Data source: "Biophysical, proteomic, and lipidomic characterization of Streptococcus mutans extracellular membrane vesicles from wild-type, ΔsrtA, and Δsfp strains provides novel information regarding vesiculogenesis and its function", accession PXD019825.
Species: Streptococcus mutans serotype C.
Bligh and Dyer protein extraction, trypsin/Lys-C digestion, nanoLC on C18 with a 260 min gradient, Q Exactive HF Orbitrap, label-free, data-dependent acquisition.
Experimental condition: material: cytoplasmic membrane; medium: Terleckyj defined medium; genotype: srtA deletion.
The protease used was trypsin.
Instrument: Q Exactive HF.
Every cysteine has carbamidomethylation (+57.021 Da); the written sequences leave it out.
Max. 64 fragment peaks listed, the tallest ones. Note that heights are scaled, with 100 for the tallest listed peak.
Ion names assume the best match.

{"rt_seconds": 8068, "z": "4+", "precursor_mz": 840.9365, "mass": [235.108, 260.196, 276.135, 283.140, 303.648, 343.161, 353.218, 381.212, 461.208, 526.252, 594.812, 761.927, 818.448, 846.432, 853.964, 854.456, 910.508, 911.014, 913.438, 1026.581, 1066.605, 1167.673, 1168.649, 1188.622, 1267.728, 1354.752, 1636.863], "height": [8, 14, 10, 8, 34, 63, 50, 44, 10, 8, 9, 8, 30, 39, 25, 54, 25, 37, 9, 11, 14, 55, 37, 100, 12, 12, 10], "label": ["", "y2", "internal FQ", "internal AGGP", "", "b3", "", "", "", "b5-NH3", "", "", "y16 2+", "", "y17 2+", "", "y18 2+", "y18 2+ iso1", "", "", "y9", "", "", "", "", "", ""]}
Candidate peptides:
#1 DINLSDYFFQNAIIAGGPASVTTYDKSVLLK: weak
Precursor neutral mass: 3359.717 Da